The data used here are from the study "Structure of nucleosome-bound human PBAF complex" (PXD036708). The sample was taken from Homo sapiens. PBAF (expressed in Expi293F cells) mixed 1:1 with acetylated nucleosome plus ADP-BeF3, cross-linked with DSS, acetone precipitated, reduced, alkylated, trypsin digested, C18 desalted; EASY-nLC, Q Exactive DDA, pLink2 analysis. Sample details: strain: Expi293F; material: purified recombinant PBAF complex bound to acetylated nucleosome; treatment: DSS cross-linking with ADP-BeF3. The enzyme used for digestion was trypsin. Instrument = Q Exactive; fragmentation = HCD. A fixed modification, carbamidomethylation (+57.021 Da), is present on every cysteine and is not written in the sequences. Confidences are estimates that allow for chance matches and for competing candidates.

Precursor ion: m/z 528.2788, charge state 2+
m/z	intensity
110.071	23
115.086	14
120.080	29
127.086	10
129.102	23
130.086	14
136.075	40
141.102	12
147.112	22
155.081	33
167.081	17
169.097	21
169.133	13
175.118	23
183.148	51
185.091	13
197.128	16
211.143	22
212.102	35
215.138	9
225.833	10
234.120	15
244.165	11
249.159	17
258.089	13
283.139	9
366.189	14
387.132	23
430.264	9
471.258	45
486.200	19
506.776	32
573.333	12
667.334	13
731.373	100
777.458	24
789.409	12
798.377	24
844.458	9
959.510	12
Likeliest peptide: [+43.0058]-APIPCEVVK (prob. 85%); alternatively something else (prob. 15%)
Modified residues: carbamylation on the N-terminus
Chemical formula: C46H78N12O14S
Theoretical neutral mass: 1054.5481 Da
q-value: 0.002
Species: Homo sapiens
Neutral mass: 1054.543 Da
Order not shown by the fragments: P4-V8
Peak labels:
- y1, 147.112
- y6, 731.373
- y6++, 366.189
- y7, 844.458
- y8++, 471.258
- b2, 212.102
- y1-H2O, 129.102
- y1-NH3, 130.086
- internal-PCE, 387.132
- internal-PCEV, 486.200